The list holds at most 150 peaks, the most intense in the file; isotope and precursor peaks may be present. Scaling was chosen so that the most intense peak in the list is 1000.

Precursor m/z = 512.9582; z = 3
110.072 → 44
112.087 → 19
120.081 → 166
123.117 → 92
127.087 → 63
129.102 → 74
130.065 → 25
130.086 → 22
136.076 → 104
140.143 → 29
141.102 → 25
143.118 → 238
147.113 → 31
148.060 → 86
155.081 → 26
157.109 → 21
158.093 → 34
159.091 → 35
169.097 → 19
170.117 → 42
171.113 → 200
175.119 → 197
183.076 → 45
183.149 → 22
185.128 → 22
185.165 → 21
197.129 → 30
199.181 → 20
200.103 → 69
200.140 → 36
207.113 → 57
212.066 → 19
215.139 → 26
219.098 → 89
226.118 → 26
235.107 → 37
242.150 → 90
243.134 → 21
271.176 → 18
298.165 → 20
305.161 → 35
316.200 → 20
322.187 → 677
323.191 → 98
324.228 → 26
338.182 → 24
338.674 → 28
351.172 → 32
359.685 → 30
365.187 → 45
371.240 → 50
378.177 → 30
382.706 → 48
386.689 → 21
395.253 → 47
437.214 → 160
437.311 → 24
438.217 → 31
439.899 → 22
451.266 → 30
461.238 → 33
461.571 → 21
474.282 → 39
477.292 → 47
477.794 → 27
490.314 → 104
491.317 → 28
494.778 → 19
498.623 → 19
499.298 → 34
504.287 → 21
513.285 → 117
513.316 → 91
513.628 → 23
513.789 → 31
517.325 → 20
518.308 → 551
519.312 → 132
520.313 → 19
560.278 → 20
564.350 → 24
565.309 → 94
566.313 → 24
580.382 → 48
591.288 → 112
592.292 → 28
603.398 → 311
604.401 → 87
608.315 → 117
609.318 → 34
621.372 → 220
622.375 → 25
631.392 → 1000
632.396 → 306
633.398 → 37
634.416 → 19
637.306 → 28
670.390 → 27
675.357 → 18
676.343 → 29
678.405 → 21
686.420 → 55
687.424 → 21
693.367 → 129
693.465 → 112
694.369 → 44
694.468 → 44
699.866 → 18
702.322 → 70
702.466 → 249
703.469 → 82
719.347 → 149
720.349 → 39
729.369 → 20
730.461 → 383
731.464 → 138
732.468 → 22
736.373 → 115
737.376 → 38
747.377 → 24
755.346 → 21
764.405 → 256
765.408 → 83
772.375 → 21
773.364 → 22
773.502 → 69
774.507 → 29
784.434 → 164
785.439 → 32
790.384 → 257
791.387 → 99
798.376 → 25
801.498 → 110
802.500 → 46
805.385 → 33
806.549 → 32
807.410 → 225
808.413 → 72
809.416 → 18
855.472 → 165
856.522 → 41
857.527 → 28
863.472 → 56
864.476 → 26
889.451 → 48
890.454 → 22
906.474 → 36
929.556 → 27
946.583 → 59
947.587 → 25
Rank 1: RLTFLVAQK(carb)DFR
Posterior probability: 90%
Modified residues: carbamylation on K9
Formula: C70H113N21O18
Calculated monoisotopic mass: 1535.8572 Da
Error: -2.9 ppm
Bond coverage: 9 of 11
From protein: Acetyl-CoA carboxylase 1 (ACACA, Q13085)
Location: 1326-1337
Taxon: Homo sapiens
Observed mass: 1535.853 Da
Order taken from the database: R1-T3
Assignments: 631.392 b5 | 322.187 y2 | 518.308 b4 | 730.461 b6 | 603.398 a5 | 632.396 b5 M+1 | 790.384 y6-NH3 | 702.466 a6 | 143.118 internal VA-CO | 807.410 y6 | 171.113 internal VA | 175.119 y1 | 120.081 imm. F | 437.214 y3 | 719.347 y5-NH3 | 731.464 b6 M+1 | 519.312 b4 M+1 | 608.315 y4 | 736.373 y5 | 591.288 y4-NH3 | 801.498 b7 | 490.314 a4 | 791.387 y6-NH3 M+1 | 323.191 y2 M+1 | 604.401 a5 M+1 | 703.469 a6 M+1 | 808.413 y6 M+1 | 773.502 a7 | 200.103 internal AQ | 127.087 b2-NH3++ | 371.240 b3 | 889.451 y7-NH3 | 802.500 b7 M+1 | 720.349 y5-NH3 M+1 | 737.376 y5 M+1 | 633.398 b5 M+2 | 906.474 y7 | 305.161 y2-NH3 | 609.318 y4 M+1 | 158.093 y1-NH3 | 438.217 y3 M+1 | 197.129 internal LT-H2O | 359.685 y5-H2O++ | 774.507 a7 M+1 | 491.317 a4 M+1 | 592.292 y4-NH3 M+1 | 929.556 b8 | 215.139 internal LT | 890.454 y7-NH3 M+1 | 732.468 b6 M+2 | 157.109 y1-H2O | 316.200 b5++ | 520.313 b4 M+2 | 112.087 imm. R-NH3 | 809.416 y6 M+2

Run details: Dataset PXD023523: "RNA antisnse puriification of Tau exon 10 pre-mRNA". Sample from Homo sapiens. Recorded for this sample: strain: SH-SY5Y; material: cells; genotype: stably expressing Tau minigene; treatment: GAPDH mRNA probe pull-down (control); extract: RNA antisense purification after UV crosslinking. The proteins had been digested by trypsin. Mass spectrometer Q Exactive HF, fragmentation HCD.